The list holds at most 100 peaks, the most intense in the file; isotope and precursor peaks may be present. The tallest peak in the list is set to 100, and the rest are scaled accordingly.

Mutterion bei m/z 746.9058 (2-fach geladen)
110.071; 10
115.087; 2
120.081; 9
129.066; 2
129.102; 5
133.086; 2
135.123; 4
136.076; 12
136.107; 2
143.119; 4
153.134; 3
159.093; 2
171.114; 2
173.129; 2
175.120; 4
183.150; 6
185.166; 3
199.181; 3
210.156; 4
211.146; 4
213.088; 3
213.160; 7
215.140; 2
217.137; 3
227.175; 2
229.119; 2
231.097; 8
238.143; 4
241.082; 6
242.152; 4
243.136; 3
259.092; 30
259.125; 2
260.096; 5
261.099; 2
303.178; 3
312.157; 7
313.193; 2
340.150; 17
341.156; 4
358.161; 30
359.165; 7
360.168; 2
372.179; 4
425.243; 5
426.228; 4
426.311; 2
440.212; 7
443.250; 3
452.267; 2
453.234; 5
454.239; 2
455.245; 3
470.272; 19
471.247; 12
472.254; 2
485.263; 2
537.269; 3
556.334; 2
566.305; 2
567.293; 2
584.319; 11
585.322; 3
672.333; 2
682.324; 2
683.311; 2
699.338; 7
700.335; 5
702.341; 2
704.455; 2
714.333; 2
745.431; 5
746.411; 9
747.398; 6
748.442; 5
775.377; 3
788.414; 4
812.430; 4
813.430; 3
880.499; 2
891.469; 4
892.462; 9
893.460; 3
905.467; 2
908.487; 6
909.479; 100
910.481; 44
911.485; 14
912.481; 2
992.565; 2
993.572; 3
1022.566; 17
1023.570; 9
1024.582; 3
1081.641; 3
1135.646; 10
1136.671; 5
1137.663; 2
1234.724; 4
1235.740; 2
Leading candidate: EEVLLPLDNPYGK[Label:13C(6)] (0.99)
Monoisotopic mass: 1491.7916 Da | Intensity explained: 47% | Organism: Mus musculus
Identified fragments:
135.123  y1-H2O
136.076  Y immonium
136.107  y1-NH3
153.134  y1
183.150  internal LP-CO
185.166  internal VL-CO
199.181  internal LL-CO
210.156  y2
211.146  internal LP
213.160  internal VL
227.175  internal LL
229.119  internal EV
231.097  a2
241.082  b2-H2O
259.092  b2
260.096  b2 isotope
340.150  b3-H2O
341.156  b3-H2O isotope
358.161  b3
359.165  b3 isotope
360.168  b3 2nd isotope
443.250  a4
453.234  b4-H2O
454.239  b4-H2O isotope
455.245  y8++
470.272  y4
471.247  b4
472.254  b4 isotope
537.269  internal PLDNP
567.293  y5-NH3
584.319  y5
585.322  y5 isotope
682.324  y6-NH3
699.338  y6
700.335  internal PLDNPY
812.430  y7
813.430  y7 isotope
892.462  y8-NH3
893.460  y8-NH3 isotope
1022.566  y9
1023.570  y9 isotope
1024.582  y9 2nd isotope
1135.646  y10
1234.724  y11

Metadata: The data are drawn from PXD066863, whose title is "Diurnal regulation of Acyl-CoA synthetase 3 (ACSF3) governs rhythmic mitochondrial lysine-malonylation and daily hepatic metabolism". Source organism: Mus musculus. The study asks how the mitochondrial enzyme ACSF3 drives daily rhythms of protein lysine malonylation and hepatic metabolism. Livers from control shRNA and Acsf3 knockdown mice were collected around the clock, spiked with a common heavy SILAC liver reference, and malonylated peptides were enriched and quantified. Experimental condition: material: liver; genotype: Acsf3 knockdown (sh-Acsf3); time: 21 hour; extract: anti-malonyl-lysine antibody enrichment; spike-in: heavy SILAC liver reference mix. The protein sample was treated with trypsin for digestion. Measured on Orbitrap Exploris 480 (HCD).